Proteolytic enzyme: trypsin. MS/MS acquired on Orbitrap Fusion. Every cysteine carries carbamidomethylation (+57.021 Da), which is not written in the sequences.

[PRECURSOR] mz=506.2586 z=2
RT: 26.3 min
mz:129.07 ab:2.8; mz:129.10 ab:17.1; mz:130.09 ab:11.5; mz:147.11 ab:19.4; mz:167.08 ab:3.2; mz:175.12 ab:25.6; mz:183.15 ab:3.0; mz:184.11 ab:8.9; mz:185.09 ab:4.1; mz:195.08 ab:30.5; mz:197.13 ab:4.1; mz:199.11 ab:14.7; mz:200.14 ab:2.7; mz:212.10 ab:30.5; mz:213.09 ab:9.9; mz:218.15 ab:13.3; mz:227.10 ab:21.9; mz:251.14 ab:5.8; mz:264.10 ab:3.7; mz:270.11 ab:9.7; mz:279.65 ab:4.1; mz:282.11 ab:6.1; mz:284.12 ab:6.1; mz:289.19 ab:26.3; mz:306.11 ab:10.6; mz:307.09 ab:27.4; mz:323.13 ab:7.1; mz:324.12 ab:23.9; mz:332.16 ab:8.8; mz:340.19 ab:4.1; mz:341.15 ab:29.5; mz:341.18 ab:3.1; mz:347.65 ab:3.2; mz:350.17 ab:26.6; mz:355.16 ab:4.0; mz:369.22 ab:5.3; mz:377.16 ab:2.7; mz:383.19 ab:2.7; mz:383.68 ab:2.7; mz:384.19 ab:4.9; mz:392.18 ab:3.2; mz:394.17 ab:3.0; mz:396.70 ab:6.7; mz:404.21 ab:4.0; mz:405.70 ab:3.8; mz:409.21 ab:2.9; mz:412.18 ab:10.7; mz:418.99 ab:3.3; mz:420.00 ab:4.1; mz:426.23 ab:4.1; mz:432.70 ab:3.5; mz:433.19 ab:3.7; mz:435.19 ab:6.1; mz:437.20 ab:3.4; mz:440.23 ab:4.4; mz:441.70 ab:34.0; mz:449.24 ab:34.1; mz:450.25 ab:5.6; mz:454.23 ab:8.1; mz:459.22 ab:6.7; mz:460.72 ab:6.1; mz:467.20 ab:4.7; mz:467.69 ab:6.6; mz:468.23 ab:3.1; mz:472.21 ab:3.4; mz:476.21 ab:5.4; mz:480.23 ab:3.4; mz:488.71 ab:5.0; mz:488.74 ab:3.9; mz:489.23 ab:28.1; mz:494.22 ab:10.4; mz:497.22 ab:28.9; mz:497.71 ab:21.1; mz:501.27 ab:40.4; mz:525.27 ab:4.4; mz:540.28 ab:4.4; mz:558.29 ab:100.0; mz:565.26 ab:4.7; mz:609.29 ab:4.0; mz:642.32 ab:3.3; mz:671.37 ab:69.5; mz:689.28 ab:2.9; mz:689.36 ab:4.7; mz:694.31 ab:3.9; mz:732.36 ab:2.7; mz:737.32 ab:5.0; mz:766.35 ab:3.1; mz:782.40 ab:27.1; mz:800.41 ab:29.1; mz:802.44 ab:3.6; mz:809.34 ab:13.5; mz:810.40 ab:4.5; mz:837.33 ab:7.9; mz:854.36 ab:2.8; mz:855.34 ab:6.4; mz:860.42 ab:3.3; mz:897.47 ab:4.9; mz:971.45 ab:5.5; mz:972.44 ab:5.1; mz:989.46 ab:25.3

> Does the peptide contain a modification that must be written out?
No reportable modification.

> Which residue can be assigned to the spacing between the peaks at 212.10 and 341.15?
The separation is 129.05, consistent with glutamate (E) at residue mass 129.04.

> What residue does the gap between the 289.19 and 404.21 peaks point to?
It works out to 115.02, which fits aspartate (D) (residue mass 115.03).

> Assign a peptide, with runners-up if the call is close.
NPELGPDAAK
Assignment confidence: secure, 99%

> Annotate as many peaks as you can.
558.29 is y6, 671.37 is y7, 501.27 is y5, 449.24 is y9++, 212.10 is b2, 195.08 is b2-NH3, 341.15 is b3, 800.41 is y8, 782.40 is y8-H2O, 289.19 is y3, 324.12 is b3-NH3, 227.10 is PE internal, 147.11 is y1, 129.10 is y1-H2O, 199.11 is PE-CO internal, 218.15 is y2, 130.09 is y1-NH3, 494.22 is b5-NH3, 213.09 is PD internal, 270.11 is GPD internal, 184.11 is a2, 454.23 is b4, 323.13 is b3-H2O, 284.12 is PDA internal, 251.14 is y5++, 897.47 is y9, 440.23 is y9-H2O++, 540.28 is y6-H2O, 340.19 is PEL internal, 185.09 is PD-CO internal, 426.23 is a4, 279.65 is y6++, 355.16 is PDAA internal, 404.21 is y4, 609.29 is PELGPD internal, 437.20 is b4-NH3, 383.19 is LGPD internal, 200.14 is y2-H2O

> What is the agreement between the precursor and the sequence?
Computed m/z 506.2589, giving -0.6 ppm error.

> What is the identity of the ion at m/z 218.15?
The peak at m/z 218.15 comes from y2, that is, the last 2 residues (AK), charge 1+.